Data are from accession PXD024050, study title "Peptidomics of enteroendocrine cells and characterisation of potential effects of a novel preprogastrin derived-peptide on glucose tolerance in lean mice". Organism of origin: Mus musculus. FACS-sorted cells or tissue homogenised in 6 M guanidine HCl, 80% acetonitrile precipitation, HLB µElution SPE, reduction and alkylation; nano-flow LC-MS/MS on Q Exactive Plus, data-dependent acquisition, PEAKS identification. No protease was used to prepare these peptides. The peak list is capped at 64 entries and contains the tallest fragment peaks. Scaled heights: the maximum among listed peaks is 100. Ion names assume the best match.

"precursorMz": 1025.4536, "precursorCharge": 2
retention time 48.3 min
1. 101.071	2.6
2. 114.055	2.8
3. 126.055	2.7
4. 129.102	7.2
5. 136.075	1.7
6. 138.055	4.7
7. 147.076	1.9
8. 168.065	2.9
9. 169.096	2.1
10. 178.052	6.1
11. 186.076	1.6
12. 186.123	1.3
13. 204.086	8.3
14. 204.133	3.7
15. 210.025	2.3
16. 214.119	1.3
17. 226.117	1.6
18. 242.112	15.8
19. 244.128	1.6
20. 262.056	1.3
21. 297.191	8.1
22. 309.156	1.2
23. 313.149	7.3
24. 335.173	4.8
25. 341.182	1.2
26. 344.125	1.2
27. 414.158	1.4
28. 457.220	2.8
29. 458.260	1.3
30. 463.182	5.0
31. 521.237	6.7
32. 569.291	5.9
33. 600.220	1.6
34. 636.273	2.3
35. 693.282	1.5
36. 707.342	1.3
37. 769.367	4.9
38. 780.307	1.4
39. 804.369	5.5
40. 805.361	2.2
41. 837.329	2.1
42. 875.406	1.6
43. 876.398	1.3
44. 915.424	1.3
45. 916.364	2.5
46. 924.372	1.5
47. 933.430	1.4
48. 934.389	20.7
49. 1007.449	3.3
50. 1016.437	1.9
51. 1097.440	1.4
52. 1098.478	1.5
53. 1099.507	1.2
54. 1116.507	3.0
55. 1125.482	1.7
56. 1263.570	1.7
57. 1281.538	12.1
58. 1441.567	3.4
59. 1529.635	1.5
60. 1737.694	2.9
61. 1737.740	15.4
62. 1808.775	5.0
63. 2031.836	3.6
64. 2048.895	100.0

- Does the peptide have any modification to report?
  Yes. To report: acetylation on the N-terminus and carbamidomethylation on C7.

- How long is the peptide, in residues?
  Residues: 20.

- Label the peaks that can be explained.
  204.133 y2 | 335.173 y3 | 521.237 y5 | 693.282 y7 | 780.307 y8 | 837.329 y9 | 934.389 y10 | 1097.440 y11 | 1281.538 y13 | 1441.567 y14 | 1737.740 y17 | 1808.775 y18 | 114.055 b1 | 242.112 b2 | 313.149 b3 | 769.367 b7 | 1116.507 b10 | 129.102 y1-H2O | 186.123 y2-H2O | 214.119 a2 | 1016.437 prec-H2O^2 | 297.191 PAK internal | 414.158 PGSGD internal | 457.220 PAKC(+57.02) internal | 101.071 imm Q | 136.075 imm Y

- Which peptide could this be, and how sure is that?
  * (+42.01)-AQAPAKC(+57.02)PSYPGSGDGEMGK (99%)

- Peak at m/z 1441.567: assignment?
  That's y14 at m/z 1441.567, in other words the last 14 residues (CPSYPGSGDGEMGK), charge 1+.

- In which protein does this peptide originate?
  GDP-mannose 4,6 dehydratase (Gmds, Q8K0C9), residues 2 to 21.

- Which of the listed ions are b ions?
  b1, b2, b3, b7 and b10.